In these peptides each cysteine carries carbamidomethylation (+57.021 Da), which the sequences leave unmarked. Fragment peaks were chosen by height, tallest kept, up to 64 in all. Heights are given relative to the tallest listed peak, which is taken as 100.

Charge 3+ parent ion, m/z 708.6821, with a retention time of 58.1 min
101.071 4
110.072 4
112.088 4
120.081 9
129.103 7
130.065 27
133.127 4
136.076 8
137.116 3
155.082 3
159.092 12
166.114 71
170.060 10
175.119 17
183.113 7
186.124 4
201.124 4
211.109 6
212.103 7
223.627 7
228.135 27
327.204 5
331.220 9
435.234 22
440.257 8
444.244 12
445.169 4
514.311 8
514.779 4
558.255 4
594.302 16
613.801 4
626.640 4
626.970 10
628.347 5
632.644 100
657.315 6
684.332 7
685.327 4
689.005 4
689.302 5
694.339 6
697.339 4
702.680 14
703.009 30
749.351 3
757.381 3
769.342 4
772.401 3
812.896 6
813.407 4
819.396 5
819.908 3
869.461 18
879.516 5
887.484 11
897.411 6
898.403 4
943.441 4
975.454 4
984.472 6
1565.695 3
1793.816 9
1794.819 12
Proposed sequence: IDDRKEWLTNFMEDRR 90%
Modified residues: none; Intensity explained: 54%; Bond coverage: 8 of 15; Residues the ladder does not order: I1-D2, W7-E13
Peak labels:
175.119  y(1)
331.220  y(2)
166.114  y(2)²⁺
223.627  y(3)²⁺
684.332  y(10)²⁺
812.896  y(12)²⁺
594.302  y(13)³⁺
632.644  y(14)³⁺
628.347  b(5)
757.381  b(6)
1793.816  b(14)
897.411  b(14)²⁺
975.454  b(15)²⁺
689.302  y(5)-NH3
211.109  b(2)-H2O
201.124  a(2)
702.680  p-H2O³⁺
703.009  p-NH3³⁺
112.088  imm. R-NH3
120.081  imm. F
159.092  imm. W
1794.819  b(14) isotope

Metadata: The analysed material came from Homo sapiens. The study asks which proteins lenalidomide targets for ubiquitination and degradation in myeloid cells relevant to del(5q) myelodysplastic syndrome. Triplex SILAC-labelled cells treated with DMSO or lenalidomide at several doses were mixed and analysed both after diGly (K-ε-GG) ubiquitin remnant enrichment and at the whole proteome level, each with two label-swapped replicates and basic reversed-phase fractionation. Conditions of this sample: extract: whole proteome; method: triplex SILAC (light/medium/heavy), basic reversed-phase fractionation, Q Exactive; silac mix: light DMSO, medium lenalidomide 1 uM, heavy lenalidomide 10 uM; fraction: 10. For these spectra the fragmentation method was HCD.